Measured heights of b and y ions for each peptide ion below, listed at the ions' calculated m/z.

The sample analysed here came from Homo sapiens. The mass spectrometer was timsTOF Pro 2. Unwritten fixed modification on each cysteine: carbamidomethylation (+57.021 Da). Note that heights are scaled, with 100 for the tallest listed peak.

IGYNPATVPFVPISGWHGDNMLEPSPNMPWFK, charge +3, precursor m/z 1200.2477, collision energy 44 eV
545.272 (39) <b5>
616.309 (50) <b6>
717.357 (59) <b7>
816.425 (100) <b8>
950.429 (7) <y16++>
1103.534 (42) <y9>
1159.615 (29) <b11>
1369.751 (38) <b13>
1392.159 (63) <y24++>
1527.736 (30) <y27++>

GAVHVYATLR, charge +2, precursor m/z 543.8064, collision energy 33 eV
365.193 (86) <b4>
460.288 (39) <y4>
464.262 (20) <b5>
623.351 (52) <y5>
627.325 (100) <b6>
722.420 (78) <y6>
859.478 (49) <y7>
958.547 (59) <y8>

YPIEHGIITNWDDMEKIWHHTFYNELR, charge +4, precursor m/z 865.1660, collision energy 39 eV
417.246 (58) <y3>
462.253 (63) <b8++>
503.250 (37) <b4>
512.777 (59) <b9++>
540.267 (67) <y8++>
569.798 (98) <b10++>
608.797 (71) <y9++>
640.309 (78) <b5>
662.838 (35) <b11++>
694.352 (57) <y5>
701.836 (73) <y10++>
720.351 (90) <b12++>
758.378 (48) <y11++>
777.865 (48) <b13++>
822.426 (63) <y12++>
841.420 (34) <y6>
843.385 (16) <b14++>
886.947 (70) <y13++>
923.499 (58) <b8>
942.468 (54) <y7>
971.954 (37) <b16++>
1009.981 (48) <y15++>
1024.546 (57) <b9>
1028.496 (63) <b17++>
1067.494 (61) <y16++>
1079.527 (37) <y8>
1121.536 (42) <b18++>
1138.589 (33) <b10>
1160.534 (100) <y17++>
1190.065 (52) <b19++>
1217.555 (56) <y18++>
1268.079 (30) <y19++>
1309.118 (6) <b21++>
1402.665 (73) <y10>

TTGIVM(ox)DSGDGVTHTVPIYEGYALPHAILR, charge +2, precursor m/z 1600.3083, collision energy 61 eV
472.277 (79) <b5>
609.383 (41) <y5>
706.436 (100) <y6>
734.339 (65) <b7>
819.520 (49) <y7>
993.419 (48) <b10>
1587.732 (33) <b16>

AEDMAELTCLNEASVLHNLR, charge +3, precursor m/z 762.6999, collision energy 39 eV
316.114 (77) <b3>
376.232 (18) <y6++>
402.246 (22) <y3>
419.748 (19) <y7++>
447.154 (31) <b4>
455.267 (22) <y8++>
518.192 (17) <b5>
519.788 (2) <y9++>
539.305 (30) <y4>
633.352 (34) <y11++>
647.234 (20) <b6>
652.389 (62) <y5>
713.367 (38) <y12++>
751.457 (13) <y6>
760.318 (18) <b7>
763.891 (73) <y13++>
820.433 (34) <y14++>
838.489 (37) <y7>
861.366 (12) <b8>
884.954 (100) <y15++>
909.526 (26) <y8>
920.473 (69) <y16++>
985.993 (20) <y17++>
1038.569 (14) <y9>
1043.506 (29) <y18++>
1108.028 (11) <y19++>
1134.481 (11) <b10>
1152.612 (53) <y10>
1248.524 (8) <b11>
1265.696 (18) <y11>
1425.727 (4) <y12>
1526.774 (10) <y13>

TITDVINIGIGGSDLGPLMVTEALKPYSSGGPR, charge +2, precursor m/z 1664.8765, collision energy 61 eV
643.366 (100) <b6>
723.342 (59) <y7>
820.395 (72) <y8>
870.493 (87) <b8>
927.515 (13) <b9>
1097.620 (16) <b11>
1241.674 (13) <b13>

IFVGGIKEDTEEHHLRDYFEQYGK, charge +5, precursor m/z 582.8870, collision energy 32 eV
367.198 (37) <y3>
495.256 (39) <y4>
624.299 (7) <y5>
728.354 (50) <y11++>
728.359 (43) <b13++>
796.884 (55) <y12++>
796.889 (63) <b14++>
861.405 (16) <y13++>
934.430 (23) <y7>
976.450 (51) <y15++>
1033.964 (41) <y16++>
1070.526 (22) <b18++>
1098.485 (23) <y17++>
1144.061 (32) <b19++>
1162.533 (40) <y18++>
1208.582 (66) <b20++>
1455.702 (100) <y11>

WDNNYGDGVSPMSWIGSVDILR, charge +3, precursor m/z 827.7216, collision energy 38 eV
288.203 (8) <y2>
351.711 (6) <y6++>
401.287 (5) <y3>
416.156 (5) <b3>
436.764 (7) <y8++>
516.314 (9) <y4>
529.803 (8) <y9++>
530.199 (4) <b4>
573.319 (6) <y10++>
615.382 (5) <y5>
638.840 (8) <y11++>
687.366 (12) <y12++>
693.263 (11) <b5>
702.414 (8) <y6>
730.882 (2) <y13++>
750.284 (7) <b6>
759.436 (100) <y7>
780.416 (7) <y14++>
865.311 (3) <b7>
872.520 (8) <y8>
894.951 (6) <y17++>
922.333 (6) <b8>
976.483 (4) <y18++>
1021.401 (10) <b9>
1058.599 (9) <y9>
1108.433 (9) <b10>
1145.631 (5) <y10>
1276.672 (1) <y11>
1336.526 (3) <b12>
1373.725 (3) <y12>
1423.558 (4) <b13>
1609.638 (2) <b14>

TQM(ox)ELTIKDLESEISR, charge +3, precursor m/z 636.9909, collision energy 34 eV
538.783 (94) <y9++>
703.348 (49) <b12++>
720.352 (100) <y6>
833.436 (100) <y7>
948.463 (51) <y8>
1076.529 (88) <b9>
1076.558 (88) <y9>

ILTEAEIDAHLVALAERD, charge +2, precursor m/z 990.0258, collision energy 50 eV
328.223 (88) <b3>
419.188 (94) <y3>
457.266 (70) <b4>
490.226 (67) <y4>
528.303 (69) <b5>
603.310 (80) <y5>
657.345 (95) <b6>
674.347 (51) <y6>
770.429 (81) <b7>
773.415 (95) <y7>
885.456 (57) <b8>
886.499 (88) <y8>
956.494 (52) <b9>
1023.558 (49) <y9>
1093.552 (54) <b10>
1094.595 (85) <y10>
1206.636 (55) <b11>
1209.622 (85) <y11>
1305.705 (92) <b12>
1322.706 (100) <y12>
1451.749 (56) <y13>
1522.786 (80) <y14>